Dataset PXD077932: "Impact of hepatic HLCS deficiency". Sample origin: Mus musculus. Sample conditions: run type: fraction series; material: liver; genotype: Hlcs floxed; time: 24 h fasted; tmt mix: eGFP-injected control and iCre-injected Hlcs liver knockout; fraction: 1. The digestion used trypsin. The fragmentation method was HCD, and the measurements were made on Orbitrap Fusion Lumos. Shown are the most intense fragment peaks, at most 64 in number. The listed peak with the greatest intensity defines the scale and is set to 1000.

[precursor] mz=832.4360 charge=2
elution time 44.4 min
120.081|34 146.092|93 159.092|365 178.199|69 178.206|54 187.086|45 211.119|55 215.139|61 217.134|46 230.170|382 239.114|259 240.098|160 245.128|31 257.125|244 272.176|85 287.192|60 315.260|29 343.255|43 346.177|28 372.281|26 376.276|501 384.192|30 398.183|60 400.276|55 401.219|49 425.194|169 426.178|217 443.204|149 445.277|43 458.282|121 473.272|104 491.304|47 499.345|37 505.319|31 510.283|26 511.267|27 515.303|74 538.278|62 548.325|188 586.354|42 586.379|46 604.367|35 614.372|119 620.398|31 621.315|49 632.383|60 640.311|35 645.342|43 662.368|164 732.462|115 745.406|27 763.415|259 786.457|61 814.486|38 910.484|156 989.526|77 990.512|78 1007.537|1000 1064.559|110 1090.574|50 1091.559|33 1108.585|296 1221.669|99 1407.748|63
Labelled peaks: imm(F) at 120.081 | imm(W) at 159.092 | internal IT at 215.139 | internal PF-CO at 217.134 | tag ion at 230.170 | b2-H2O+ at 239.114 | b2-NH3+ at 240.098 | internal PF at 245.128 | b2+ at 257.125 | internal TPF at 346.177 | y1+ at 376.276 | internal WIT at 401.219 | b3-H2O+ at 425.194 | b3-NH3+ at 426.178 | b3+ at 443.204 | y2+ at 491.304 | b4-H2O+ at 538.278 | y3+ at 548.325 | b5-NH3+ at 640.311 | y4-NH3+ at 645.342 | y4+ at 662.368 | y5-H2O+ at 745.406 | y5+ at 763.415 | y6+ at 910.484 | y7-H2O+ at 989.526 | y7-NH3+ at 990.512 | y7+ at 1007.537 | y8-H2O+ at 1090.574 | y8-NH3+ at 1091.559 | y8+ at 1108.585 | y9+ at 1221.669 | y10+ at 1407.748
Top hit: QQWITPFTNGDK(tmt)
P(correct): 99%
Modifications: a TMT 6/10/11-plex tag on K12; Elemental formula: C73[13C]4H115N18[15N]O22; Explained intensity: 74%; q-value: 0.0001; Protein: Short-chain specific acyl-CoA dehydrogenase, mitochondrial (Acads, Q07417); Taxon: Mus musculus; Residues the ladder does not order: none